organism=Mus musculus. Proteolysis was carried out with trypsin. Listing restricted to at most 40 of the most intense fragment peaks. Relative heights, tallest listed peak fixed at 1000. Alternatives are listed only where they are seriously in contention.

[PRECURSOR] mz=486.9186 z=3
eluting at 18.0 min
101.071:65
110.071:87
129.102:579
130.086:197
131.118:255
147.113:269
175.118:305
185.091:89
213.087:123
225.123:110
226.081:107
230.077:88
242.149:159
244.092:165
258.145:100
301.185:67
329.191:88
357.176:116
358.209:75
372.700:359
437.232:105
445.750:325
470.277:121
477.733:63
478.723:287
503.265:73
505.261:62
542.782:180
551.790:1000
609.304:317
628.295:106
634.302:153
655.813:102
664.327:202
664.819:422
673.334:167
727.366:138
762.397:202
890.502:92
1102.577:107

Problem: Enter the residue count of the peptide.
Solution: Number of residues: 12.

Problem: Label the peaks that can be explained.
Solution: 551.79 y9(2+); 129.10 y1-18; 664.82 y11-17(2+); 372.70 y6-18(2+); 445.75 y7(2+); 609.30 y10(2+); 147.11 y1; 664.33 y11-18(2+); 762.40 y6; 130.09 y1-17; 542.78 y9-18(2+); 673.33 y11(2+); 244.09 internal-QD; 242.15 b2; 634.30 y5; 727.37 internal-PDKKEE; 213.09 internal-DP; 357.18 b3; 225.12 b2-17; 1102.58 y9; 437.23 y7-17(2+); 258.15 y2-17; 890.50 y7; 185.09 internal-DP-28; 358.21 y3-18; 503.27 y8(2+); 101.07 Imm-Q; 505.26 y4

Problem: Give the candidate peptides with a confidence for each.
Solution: {"IQDPDKKEETQK": 0.99}